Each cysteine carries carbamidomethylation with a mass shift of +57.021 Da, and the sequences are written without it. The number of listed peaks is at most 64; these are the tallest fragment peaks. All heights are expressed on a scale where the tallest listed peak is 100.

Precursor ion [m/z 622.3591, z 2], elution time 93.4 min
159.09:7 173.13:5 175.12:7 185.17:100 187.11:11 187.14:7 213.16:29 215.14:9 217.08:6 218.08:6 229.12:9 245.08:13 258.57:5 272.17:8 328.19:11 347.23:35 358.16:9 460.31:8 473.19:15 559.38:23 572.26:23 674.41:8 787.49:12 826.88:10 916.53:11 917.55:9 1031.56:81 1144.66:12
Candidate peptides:
1. VLDEIDVISLK (near certain, 99%)
PTMs: none; Precursor mass error: -2.8 ppm; Matched intensity: 78%; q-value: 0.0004; Order not shown by the fragments: S9-K11
Annotation: y3+ (347.23), y4+ (460.31), y5+ (559.38), y6+ (674.41), y7+ (787.49), y8+ (916.53), y9+ (1031.56), y10+ (1144.66), b2+ (213.16), b3+ (328.19), a2+ (185.17), internal DE-CO (217.08), internal LD (229.12), internal DE (245.08), internal LDE (358.16), internal DEID (473.19)

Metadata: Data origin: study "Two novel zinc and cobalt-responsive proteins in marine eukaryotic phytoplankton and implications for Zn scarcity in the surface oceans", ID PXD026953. The protease here was trypsin. The peptides were measured on Q Exactive.